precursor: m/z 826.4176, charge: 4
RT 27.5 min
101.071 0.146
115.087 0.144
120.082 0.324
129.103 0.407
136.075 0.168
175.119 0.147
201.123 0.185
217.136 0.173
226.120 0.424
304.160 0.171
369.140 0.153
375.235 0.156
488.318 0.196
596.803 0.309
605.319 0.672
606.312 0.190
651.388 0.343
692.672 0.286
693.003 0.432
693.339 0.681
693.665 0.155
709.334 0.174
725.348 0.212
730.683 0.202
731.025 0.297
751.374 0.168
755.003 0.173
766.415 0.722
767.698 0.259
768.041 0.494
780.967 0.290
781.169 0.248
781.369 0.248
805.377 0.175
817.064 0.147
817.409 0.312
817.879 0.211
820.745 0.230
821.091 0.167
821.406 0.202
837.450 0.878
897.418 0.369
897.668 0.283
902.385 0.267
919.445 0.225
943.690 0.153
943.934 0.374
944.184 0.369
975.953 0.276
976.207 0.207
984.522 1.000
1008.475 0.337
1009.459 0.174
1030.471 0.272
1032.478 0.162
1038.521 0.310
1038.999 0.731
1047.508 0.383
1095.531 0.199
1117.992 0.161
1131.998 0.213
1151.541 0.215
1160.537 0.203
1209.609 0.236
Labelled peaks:
a1: 101.071
Imm-F: 120.082
Imm-Y: 136.075
y1: 175.119
internal-LS: 201.123
internal-PQ: 226.120
b3-NH3: 369.140
y3: 375.235
y4: 488.318
y10-NH3^2+: 596.803
y10^2+: 605.319
y5: 651.388
b19^3+: 731.025
y6: 766.415
y7: 837.450
b7: 919.445
y8: 984.522
b8-NH3: 1030.471
b18-NH3^2+: 1038.999
b8: 1047.508
y9-NH3: 1095.531
b20-NH3^2+: 1151.541
y10: 1209.609
Rank 1: QQEYEKLQEIKKDGSSSDPQFADYLLSR (highly likely)
Calculated mass: 3301.6103 Da | Intensity explained: 45% | Cleavages seen: 11 of 27 | From protein: 4Fe4S-binding SPASM domain protein (DEACI_2036, A0A8S0WGU8) | Protein positions: 35-62 | Species: Acididesulfobacillus acetoxydans | Precursor neutral mass: 3301.641 Da

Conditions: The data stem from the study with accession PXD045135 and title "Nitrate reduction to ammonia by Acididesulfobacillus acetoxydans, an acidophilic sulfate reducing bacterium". The sample was sourced from Acididesulfobacillus acetoxydans. The peptides come from proteins digested with trypsin. Fragment spectra were generated by HCD and measured on Orbitrap Exploris 480.